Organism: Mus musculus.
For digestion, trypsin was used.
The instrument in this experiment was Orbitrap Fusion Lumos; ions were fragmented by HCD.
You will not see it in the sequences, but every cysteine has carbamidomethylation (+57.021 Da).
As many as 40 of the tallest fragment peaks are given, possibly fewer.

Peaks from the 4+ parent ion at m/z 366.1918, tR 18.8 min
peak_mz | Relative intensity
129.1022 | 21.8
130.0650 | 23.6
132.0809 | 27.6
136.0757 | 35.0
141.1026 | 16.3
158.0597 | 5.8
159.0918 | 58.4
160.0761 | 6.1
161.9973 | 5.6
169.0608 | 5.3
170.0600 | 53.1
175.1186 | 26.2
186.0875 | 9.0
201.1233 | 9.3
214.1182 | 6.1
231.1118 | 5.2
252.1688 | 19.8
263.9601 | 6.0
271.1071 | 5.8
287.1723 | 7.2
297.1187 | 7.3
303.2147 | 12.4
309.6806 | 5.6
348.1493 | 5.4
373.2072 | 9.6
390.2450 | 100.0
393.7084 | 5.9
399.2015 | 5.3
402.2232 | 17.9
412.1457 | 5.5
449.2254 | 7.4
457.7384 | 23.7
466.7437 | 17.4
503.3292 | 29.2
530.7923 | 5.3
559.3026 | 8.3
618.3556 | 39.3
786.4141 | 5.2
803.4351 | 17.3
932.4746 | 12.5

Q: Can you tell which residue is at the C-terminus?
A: Arginine, i.e. R.

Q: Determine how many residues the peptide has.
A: It contains 11 residues.

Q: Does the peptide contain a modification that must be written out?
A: Reportable modification: yes; a diglycine remnant of ubiquitin on K3.

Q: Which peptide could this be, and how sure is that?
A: WTK(+114.04)EGQDISKR 0.99

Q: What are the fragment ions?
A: 175.1186: y1; 303.2147: y2; 390.2450: y3; 503.3292: y4; 252.1688: y4^2; 618.3556: y5; 309.6806: y5^2; 803.4351: y7; 402.2232: y7^2; 932.4746: y8; 466.7437: y8^2; 786.4141: y7-NH3; 393.7084: y7-NH3^2; 457.7384: y8-H2O^2; 186.0875: internal GQ; 201.1233: internal IS; 159.0918: W immonium

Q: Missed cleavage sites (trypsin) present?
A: 1 found, after K10.

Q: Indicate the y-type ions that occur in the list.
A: y1, y2, y3, y4, y5, y7 and y8.

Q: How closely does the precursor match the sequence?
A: The calculated m/z equals 366.1916; accordingly, the error equals +0.6 ppm.